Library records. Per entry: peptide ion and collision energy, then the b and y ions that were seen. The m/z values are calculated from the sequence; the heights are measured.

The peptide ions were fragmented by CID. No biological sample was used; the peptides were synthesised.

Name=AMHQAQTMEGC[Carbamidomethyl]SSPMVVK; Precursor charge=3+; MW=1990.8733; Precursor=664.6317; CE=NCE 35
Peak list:
234.605 ... 20 <b4 2+>
246.181 ... 180 <y2>
340.144 ... 30 <b3>
345.250 ... 100 <y3>
384.677 ... 50 <b7 2+>
450.197 ... 140 <b8 2+>
454.222 ... 250 <y8 2+>
468.202 ... 60 <b4>
476.290 ... 60 <y4>
482.733 ... 230 <y9 2+>
514.718 ... 440 <b9 2+>
539.240 ... 80 <b5>
543.229 ... 320 <b10 2+>
547.254 ... 250 <y10 2+>
573.343 ... 639 <y5>
612.775 ... 240 <y11 2+>
623.244 ... 500 <b11 2+>
660.375 ... 10 <y6>
667.298 ... 30 <b6>
710.276 ... 310 <b13 2+>
727.328 ... 70 <y13 2+>
747.407 ... 999 <y7>
762.846 ... 20 <y14 2+>
768.346 ... 250 <b7>
824.323 ... 140 <b15 2+>
826.876 ... 50 <y15 2+>
873.857 ... 819 <b16 2+>
895.405 ... 20 <y16 2+>
899.386 ... 320 <b8>
907.438 ... 420 <y8>
923.391 ... 819 <b17 2+>
964.459 ... 889 <y9>
1028.429 ... 270 <b9>
1085.450 ... 130 <b10>
1093.502 ... 430 <y10>
1224.542 ... 30 <y11>
1419.545 ... 10 <b13>

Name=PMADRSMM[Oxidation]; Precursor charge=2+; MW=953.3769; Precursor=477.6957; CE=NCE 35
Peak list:
166.053 ... 80 <y1>
229.101 ... 210 <b2>
297.094 ... 20 <y2>
300.138 ... 50 <b3>
329.652 ... 10 <b6 2+>
384.126 ... 20 <y3>
395.173 ... 50 <b7 2+>
415.165 ... 70 <b4>
429.169 ... 30 <y7 2+>
540.227 ... 80 <y4>
571.266 ... 30 <b5>
655.254 ... 130 <y5>
658.298 ... 30 <b6>
726.291 ... 999 <y6>
789.338 ... 180 <b7>
857.331 ... 230 <y7>

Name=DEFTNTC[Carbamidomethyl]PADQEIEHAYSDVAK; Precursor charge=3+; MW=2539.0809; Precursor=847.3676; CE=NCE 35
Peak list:
245.077 ... 50 <b2>
317.218 ... 30 <y3>
392.145 ... 110 <b3>
445.722 ... 20 <y8 2+>
493.193 ... 110 <b4>
510.243 ... 20 <y9 2+>
519.277 ... 20 <y5>
566.785 ... 20 <y10 2+>
607.236 ... 50 <b5>
631.307 ... 40 <y11 2+>
682.341 ... 40 <y6>
695.336 ... 110 <y12 2+>
708.284 ... 150 <b6>
753.378 ... 110 <y7>
788.368 ... 60 <y14 2+>
836.894 ... 729 <y15 2+>
868.314 ... 80 <b7>
890.437 ... 40 <y8>
894.362 ... 20 <b15 2+>
916.910 ... 999 <y16 2+>
929.881 ... 20 <b16 2+>
965.367 ... 10 <b8>
967.433 ... 589 <y17 2+>
1011.413 ... 20 <b17 2+>
1019.479 ... 30 <y9>
1024.455 ... 789 <y18 2+>
1036.404 ... 30 <b9>
1074.979 ... 889 <y19 2+>
1112.442 ... 30 <b19 2+>
1132.563 ... 20 <y10>
1148.513 ... 390 <y20 2+>
1151.431 ... 20 <b10>
1161.976 ... 40 <b20 2+>
1197.495 ... 30 <b21 2+>
1389.664 ... 20 <y12>

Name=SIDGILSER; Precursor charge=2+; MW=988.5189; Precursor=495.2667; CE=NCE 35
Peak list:
175.119 ... 60 <y1>
201.123 ... 280 <b2>
304.162 ... 90 <y2>
316.150 ... 110 <b3>
337.695 ... 20 <y6 2+>
373.172 ... 60 <b4>
391.194 ... 390 <y3>
395.209 ... 50 <y7 2+>
451.751 ... 40 <y8 2+>
486.256 ... 689 <b5>
504.278 ... 699 <y4>
599.340 ... 140 <b6>
617.362 ... 120 <y5>
674.383 ... 180 <y6>
686.372 ... 40 <b7>
789.410 ... 999 <y7>
815.415 ... 30 <b8>

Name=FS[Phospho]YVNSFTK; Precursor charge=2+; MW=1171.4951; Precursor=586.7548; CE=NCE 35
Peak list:
248.160 ... 140 <y2>
298.656 ... 20 <y5 2+>
315.074 ... 260 <b2>
395.229 ... 180 <y3>
429.721 ... 190 <y7 2+>
478.137 ... 270 <b3>
482.261 ... 380 <y4>
577.206 ... 609 <b4>
596.304 ... 999 <y5>
691.249 ... 110 <b5>
695.372 ... 809 <y6>
778.281 ... 30 <b6>
858.436 ... 809 <y7>
925.349 ... 30 <b7>
1025.434 ... 110 <y8>
1026.397 ... 70 <b8>

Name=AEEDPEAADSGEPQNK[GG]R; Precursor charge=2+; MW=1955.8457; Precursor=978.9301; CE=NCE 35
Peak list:
417.257 ... 10 <y2>
531.300 ... 20 <y3>
643.808 ... 10 <y11 2+>
671.252 ... 30 <b6>
742.289 ... 50 <b7>
756.411 ... 999 <y5>
813.326 ... 60 <b8>
814.369 ... 60 <y14 2+>
878.890 ... 40 <y15 2+>
885.454 ... 30 <y6>
928.353 ... 70 <b9>
942.475 ... 60 <y7>
943.412 ... 20 <y16 2+>
1015.385 ... 20 <b10>
1029.507 ... 150 <y8>
1072.406 ... 20 <b11>
1144.534 ... 110 <y9>
1201.449 ... 130 <b12>
1215.571 ... 80 <y10>
1286.608 ... 60 <y11>
1426.560 ... 10 <b14>
1512.704 ... 30 <y13>
1782.741 ... 10 <b16>

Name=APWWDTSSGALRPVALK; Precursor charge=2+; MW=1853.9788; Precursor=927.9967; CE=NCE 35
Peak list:
331.234 ... 60 <y3>
355.176 ... 90 <b3>
527.355 ... 300 <y5>
541.256 ... 70 <b4>
600.359 ... 70 <y12 2+>
656.283 ... 310 <b5>
657.872 ... 100 <y13 2+>
664.823 ... 40 <b12 2+>
683.456 ... 310 <y6>
713.349 ... 30 <b13 2+>
750.912 ... 450 <y14 2+>
757.330 ... 50 <b6>
762.883 ... 140 <b14 2+>
796.540 ... 420 <y7>
798.402 ... 220 <b15 2+>
844.362 ... 999 <b7>
854.944 ... 360 <b16 2+>
867.577 ... 110 <y8>
892.478 ... 559 <y16 2+>
988.416 ... 30 <b9>
1011.631 ... 300 <y10>
1059.453 ... 60 <b10>
1098.663 ... 320 <y11>
1172.537 ... 90 <b11>
1199.711 ... 739 <y12>
1314.738 ... 539 <y13>
1328.638 ... 559 <b12>
1425.691 ... 20 <b13>
1500.817 ... 340 <y14>
1524.759 ... 130 <b14>
1595.797 ... 110 <b15>
1686.896 ... 110 <y15>
1708.881 ... 120 <b16>

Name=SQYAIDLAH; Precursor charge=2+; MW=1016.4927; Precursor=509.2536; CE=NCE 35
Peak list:
156.077 ... 30 <y1>
216.098 ... 350 <b2>
227.114 ... 20 <y2>
340.198 ... 30 <y3>
379.161 ... 160 <b3>
401.708 ... 20 <y7 2+>
450.198 ... 130 <b4>
455.225 ... 200 <y4>
465.738 ... 20 <y8 2+>
563.282 ... 110 <b5>
568.309 ... 210 <y5>
639.346 ... 370 <y6>
678.309 ... 40 <b6>
791.393 ... 20 <b7>
802.409 ... 999 <y7>
862.430 ... 30 <b8>

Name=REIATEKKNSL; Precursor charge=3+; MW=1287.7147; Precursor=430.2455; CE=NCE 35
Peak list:
132.102 ... 32 <y1>
219.134 ... 64 <y2>
286.151 ... 226 <b2>
295.187 ... 226 <y5 2+>
350.685 ... 129 <b6 2+>
359.708 ... 32 <y6 2+>
399.235 ... 322 <b3>
410.232 ... 258 <y7 2+>
414.732 ... 999 <b7 2+>
461.272 ... 129 <y4>
470.272 ... 419 <b4>
478.780 ... 129 <b8 2+>
502.293 ... 64 <y9 2+>
535.801 ... 161 <b9 2+>
571.320 ... 322 <b5>
579.317 ... 548 <b10 2+>
589.367 ... 258 <y5>
700.362 ... 193 <b6>
718.409 ... 64 <y6>
819.457 ... 32 <y7>
828.457 ... 32 <b7>

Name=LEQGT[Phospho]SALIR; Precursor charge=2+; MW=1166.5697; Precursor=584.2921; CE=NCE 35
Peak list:
175.119 ... 100 <y1>
243.134 ... 240 <b2>
288.203 ... 240 <y2>
371.193 ... 130 <b3>
401.287 ... 280 <y3>
428.214 ... 40 <b4>
463.229 ... 999 <y8 2+>
472.324 ... 180 <y4>
527.750 ... 170 <y9 2+>
559.356 ... 230 <y5>
696.260 ... 30 <b6>
740.370 ... 50 <y6>
767.297 ... 40 <b7>
797.392 ... 290 <y7>
880.381 ... 50 <b8>
925.450 ... 80 <y8>
993.465 ... 110 <b9>

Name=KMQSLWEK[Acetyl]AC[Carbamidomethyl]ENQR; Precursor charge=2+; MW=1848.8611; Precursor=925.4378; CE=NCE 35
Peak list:
303.178 ... 30 <y2>
388.201 ... 40 <b3>
417.220 ... 120 <y3>
475.233 ... 20 <b4>
546.263 ... 120 <y4>
588.317 ... 160 <b5>
631.783 ... 20 <y9 2+>
688.325 ... 10 <y10 2+>
706.294 ... 380 <y5>
717.331 ... 10 <b11 2+>
731.841 ... 20 <y11 2+>
774.397 ... 140 <b6>
777.331 ... 569 <y6>
795.870 ... 40 <y12 2+>
838.382 ... 10 <b13 2+>
861.390 ... 120 <y13 2+>
903.439 ... 260 <b7>
947.436 ... 589 <y7>
1073.545 ... 220 <b8>
1076.479 ... 669 <y8>
1144.582 ... 220 <b9>
1262.558 ... 999 <y9>
1304.613 ... 80 <b10>
1375.642 ... 170 <y10>
1433.655 ... 120 <b11>
1462.674 ... 270 <y11>
1547.698 ... 40 <b12>
1590.733 ... 70 <y12>
1675.757 ... 50 <b13>
1721.773 ... 80 <y13>

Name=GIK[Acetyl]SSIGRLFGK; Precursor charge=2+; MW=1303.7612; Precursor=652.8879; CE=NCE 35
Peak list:
204.134 ... 80 <y2>
341.218 ... 240 <b3>
343.198 ... 10 <b7 2+>
351.203 ... 150 <y3>
421.248 ... 30 <b8 2+>
428.250 ... 50 <b4>
439.266 ... 20 <y8 2+>
464.287 ... 170 <y4>
477.790 ... 30 <b9 2+>
482.782 ... 30 <y9 2+>
515.282 ... 60 <b5>
551.324 ... 70 <b10 2+>
567.835 ... 999 <y10 2+>
579.835 ... 60 <b11 2+>
620.388 ... 130 <y5>
624.377 ... 160 <y11 2+>
677.409 ... 390 <y6>
685.388 ... 10 <b7>
790.493 ... 190 <y7>
841.489 ... 140 <b8>
877.525 ... 350 <y8>
954.573 ... 300 <b9>
964.557 ... 849 <y9>
1101.641 ... 450 <b10>
1134.663 ... 140 <y10>
1158.663 ... 200 <b11>